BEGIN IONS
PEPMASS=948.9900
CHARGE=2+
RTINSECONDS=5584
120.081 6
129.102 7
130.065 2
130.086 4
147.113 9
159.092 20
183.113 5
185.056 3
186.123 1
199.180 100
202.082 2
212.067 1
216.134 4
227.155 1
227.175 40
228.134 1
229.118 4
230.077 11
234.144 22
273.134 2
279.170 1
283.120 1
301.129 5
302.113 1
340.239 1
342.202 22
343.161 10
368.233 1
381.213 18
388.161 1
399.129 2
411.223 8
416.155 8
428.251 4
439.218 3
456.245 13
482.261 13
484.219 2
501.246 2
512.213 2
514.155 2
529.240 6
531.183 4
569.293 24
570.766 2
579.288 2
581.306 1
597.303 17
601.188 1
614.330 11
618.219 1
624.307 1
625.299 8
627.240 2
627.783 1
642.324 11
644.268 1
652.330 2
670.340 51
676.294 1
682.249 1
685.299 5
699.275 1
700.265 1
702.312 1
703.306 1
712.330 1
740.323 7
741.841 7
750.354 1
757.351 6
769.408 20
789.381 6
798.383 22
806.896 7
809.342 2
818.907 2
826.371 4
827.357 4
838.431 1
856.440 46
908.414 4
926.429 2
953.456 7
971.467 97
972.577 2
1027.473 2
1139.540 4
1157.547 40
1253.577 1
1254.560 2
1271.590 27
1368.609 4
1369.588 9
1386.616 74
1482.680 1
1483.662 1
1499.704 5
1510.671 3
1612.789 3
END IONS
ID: LK[+43.0058]LLDNWDSVTSTFSK (highly likely, 95%)
Calculated monoisotopic mass: 1895.9629 Da | Precursor mass error: +1.3 ppm | Share of listed intensity explained: 84% | Protein's organism: Homo sapiens | Precursor neutral mass: 1895.965 Da | Residues the ladder does not order: L1-K2
Explained peaks:
120.081	immonium F
129.102	y1-H2O
130.086	y1-NH3
147.113	y1
159.092	immonium W
199.180	internal-LL-CO
202.082	internal-DN-CO
216.134	y2-H2O
227.175	internal-LL
229.118	internal-LD
230.077	internal-DN
234.144	y2
273.134	internal-NW-CO
301.129	internal-NW
302.113	internal-WD
342.202	internal-LLD
343.161	internal-LDN
381.213	y3
416.155	internal-DNW
456.245	internal-LLDN
482.261	y4
529.240	internal-LDNW
531.183	internal-DNWD
569.293	y5
570.766	y10-NH3^2
627.783	y11-NH3^2
652.330	y6-H2O
670.340	y6
685.299	y12-NH3^2
741.841	y13-NH3^2
750.354	y13^2
769.408	y7
798.383	y14-NH3^2
806.896	y14^2
838.431	y8-H2O
856.440	y8
953.456	y9-H2O
971.467	y9
1139.540	y10-H2O
1157.547	y10
1253.577	y11-H2O
1254.560	y11-NH3
1271.590	y11
1368.609	y12-H2O
1369.588	y12-NH3
1386.616	y12
1482.680	y13-NH3
1499.704	y13
1612.789	y14

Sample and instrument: The analysed material came from Homo sapiens. Fragmentation: HCD.